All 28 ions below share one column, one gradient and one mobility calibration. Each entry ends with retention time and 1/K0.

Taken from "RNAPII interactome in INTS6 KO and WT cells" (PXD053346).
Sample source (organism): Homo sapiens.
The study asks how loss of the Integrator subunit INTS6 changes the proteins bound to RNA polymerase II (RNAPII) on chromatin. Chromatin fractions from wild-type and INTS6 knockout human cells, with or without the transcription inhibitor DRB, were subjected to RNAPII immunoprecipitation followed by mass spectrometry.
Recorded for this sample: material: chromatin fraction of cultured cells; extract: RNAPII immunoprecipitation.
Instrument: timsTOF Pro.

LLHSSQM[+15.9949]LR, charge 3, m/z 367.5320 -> 1/K0 0.700, RT 9.0 min
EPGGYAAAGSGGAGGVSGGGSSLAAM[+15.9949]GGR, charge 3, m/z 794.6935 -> 1/K0 1.063, RT 16.6 min
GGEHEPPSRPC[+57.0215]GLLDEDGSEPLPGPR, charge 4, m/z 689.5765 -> 1/K0 0.872, RT 21.7 min
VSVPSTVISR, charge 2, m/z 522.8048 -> 1/K0 0.834, RT 19.5 min
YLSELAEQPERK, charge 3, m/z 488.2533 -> 1/K0 0.803, RT 15.3 min
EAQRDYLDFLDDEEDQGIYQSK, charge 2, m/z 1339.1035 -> 1/K0 1.310, RT 32.6 min
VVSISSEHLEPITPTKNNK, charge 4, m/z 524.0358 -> 1/K0 0.832, RT 18.1 min
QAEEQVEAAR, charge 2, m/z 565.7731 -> 1/K0 0.819, RT 7.9 min
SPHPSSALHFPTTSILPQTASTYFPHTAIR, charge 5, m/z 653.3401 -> 1/K0 0.941, RT 31.7 min
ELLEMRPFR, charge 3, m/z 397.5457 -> 1/K0 0.749, RT 25.2 min
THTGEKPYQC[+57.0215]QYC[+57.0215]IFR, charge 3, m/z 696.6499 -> 1/K0 0.844, RT 18.2 min
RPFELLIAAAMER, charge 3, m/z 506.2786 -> 1/K0 0.811, RT 36.6 min
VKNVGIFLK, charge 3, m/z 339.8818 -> 1/K0 0.719, RT 19.9 min
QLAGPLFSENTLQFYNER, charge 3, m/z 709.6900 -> 1/K0 0.930, RT 37.0 min
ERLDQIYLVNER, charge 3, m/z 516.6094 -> 1/K0 0.794, RT 23.9 min
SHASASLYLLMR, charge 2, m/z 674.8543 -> 1/K0 0.944, RT 27.0 min
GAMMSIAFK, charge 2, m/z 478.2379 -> 1/K0 0.787, RT 26.4 min
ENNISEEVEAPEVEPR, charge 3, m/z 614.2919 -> 1/K0 0.871, RT 21.6 min
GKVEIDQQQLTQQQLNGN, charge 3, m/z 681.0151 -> 1/K0 0.827, RT 19.3 min
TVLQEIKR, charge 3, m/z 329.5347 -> 1/K0 0.685, RT 13.9 min
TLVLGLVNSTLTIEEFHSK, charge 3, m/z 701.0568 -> 1/K0 0.948, RT 39.6 min
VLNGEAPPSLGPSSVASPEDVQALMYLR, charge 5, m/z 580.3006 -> 1/K0 0.901, RT 23.1 min
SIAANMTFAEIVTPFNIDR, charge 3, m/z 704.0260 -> 1/K0 0.933, RT 42.7 min
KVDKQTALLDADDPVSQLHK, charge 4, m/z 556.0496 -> 1/K0 0.822, RT 19.6 min
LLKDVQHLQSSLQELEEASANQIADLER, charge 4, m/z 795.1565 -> 1/K0 0.848, RT 41.9 min
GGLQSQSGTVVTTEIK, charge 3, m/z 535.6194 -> 1/K0 0.814, RT 19.2 min
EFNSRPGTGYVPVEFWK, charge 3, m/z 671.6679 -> 1/K0 0.835, RT 31.1 min
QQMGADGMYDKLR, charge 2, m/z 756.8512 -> 1/K0 1.010, RT 17.3 min